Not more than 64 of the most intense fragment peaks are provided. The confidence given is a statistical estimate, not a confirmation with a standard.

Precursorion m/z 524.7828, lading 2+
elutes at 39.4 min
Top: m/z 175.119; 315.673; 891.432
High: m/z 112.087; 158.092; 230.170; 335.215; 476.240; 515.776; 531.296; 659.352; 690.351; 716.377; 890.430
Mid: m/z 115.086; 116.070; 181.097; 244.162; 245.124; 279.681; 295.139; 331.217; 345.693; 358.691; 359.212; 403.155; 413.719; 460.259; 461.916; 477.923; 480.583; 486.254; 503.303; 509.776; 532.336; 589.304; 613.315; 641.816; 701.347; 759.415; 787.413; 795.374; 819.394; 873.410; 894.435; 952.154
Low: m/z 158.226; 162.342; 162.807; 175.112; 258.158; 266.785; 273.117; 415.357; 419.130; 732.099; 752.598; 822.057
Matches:
* [+229.1629]-ETAQGASR - 0.99
Modified residues: a TMT 6/10/11-plex tag on the N-terminus
Precursor error: -0.1 ppm
Bonds covered: 7 of 7
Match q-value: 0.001
Neutral mass: 1047.551 Da
Residues the ladder does not order: none
Labelled peaks:
  175.119 y1+
  716.377 b5+
  230.170 whole tag
  690.351 y7+
  158.092 y1-NH3+
  659.352 b4+
  112.087 Imm-R-NH3
  515.776 prec-H2O++
  531.296 b3+
  787.413 b6+
  359.212 b1+
  331.217 a1+
  460.259 b2+
  759.415 a6+
  589.304 y6+
  245.124 y2-NH3+
  503.303 a3+

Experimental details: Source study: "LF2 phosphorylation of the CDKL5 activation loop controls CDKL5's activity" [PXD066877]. In terms of species, the sample is from Chlamydomonas reinhardtii. Sample details: method: TMT 6-plex, Q Exactive Plus. The digestion used trypsin. Tandem mass spectra were obtained by HCD.